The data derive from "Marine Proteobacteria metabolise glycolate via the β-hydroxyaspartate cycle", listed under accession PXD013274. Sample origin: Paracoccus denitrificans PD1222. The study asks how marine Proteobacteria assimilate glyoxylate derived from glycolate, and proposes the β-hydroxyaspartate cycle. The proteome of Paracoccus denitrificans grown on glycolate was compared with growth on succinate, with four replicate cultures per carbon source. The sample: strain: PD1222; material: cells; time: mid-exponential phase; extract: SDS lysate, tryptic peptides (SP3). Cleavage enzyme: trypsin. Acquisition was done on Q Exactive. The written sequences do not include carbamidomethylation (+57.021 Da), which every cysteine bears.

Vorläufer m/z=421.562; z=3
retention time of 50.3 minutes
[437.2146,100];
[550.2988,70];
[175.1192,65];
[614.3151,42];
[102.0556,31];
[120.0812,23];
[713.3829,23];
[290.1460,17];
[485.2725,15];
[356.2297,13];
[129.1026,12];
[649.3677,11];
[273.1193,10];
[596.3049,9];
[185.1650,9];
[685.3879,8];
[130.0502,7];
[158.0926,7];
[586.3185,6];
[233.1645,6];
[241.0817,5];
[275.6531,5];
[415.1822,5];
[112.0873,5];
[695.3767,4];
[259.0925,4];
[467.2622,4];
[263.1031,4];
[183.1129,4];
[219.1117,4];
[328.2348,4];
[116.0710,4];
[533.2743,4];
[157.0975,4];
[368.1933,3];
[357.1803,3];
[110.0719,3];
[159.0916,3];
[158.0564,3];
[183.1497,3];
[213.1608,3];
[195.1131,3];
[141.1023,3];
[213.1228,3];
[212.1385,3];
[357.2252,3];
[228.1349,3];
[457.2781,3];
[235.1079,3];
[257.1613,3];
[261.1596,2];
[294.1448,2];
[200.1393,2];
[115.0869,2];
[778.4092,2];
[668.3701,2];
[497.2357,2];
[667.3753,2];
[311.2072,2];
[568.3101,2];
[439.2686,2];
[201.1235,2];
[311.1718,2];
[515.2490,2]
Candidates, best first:
1. KAGVEEVIFDR, confident, 99%
PTMs: none | Explained intensity: 90% | Backbone bonds with an ion: 9 of 10 | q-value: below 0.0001 | From protein: Large ribosomal subunit protein uL18 (rplR, A1B043) | Species: Paracoccus denitrificans | Measured neutral mass: 1261.664 Da | Order not fixed by the main ion series: K1-A2
Labelled peaks:
175.1192 y1
290.1460 y2
437.2146 y3
219.1117 y3^2
550.2988 y4
275.6531 y4^2
649.3677 y5
778.4092 y6
200.1393 b2
257.1613 b3
356.2297 b4
485.2725 b5
614.3151 b6
713.3829 b7
158.0926 y1-17
273.1193 y2-17
533.2743 y4-17
183.1129 b2-17
467.2622 b5-18
596.3049 b6-18
695.3767 b7-18
328.2348 a4
457.2781 a5
586.3185 a6
685.3879 a7
129.1026 int. GV-28
157.0975 int. GV
185.1650 int. VI-28
213.1608 int. VI
228.1349 int. AGV
233.1645 int. IF-28
235.1079 int. FD-28
241.0817 int. EE-18
259.0925 int. EE
261.1596 int. IF
263.1031 int. FD
357.1803 int. AGVE
415.1822 int. GVEE
102.0556 imm(E)
112.0873 imm(R-17)
120.0812 imm(F)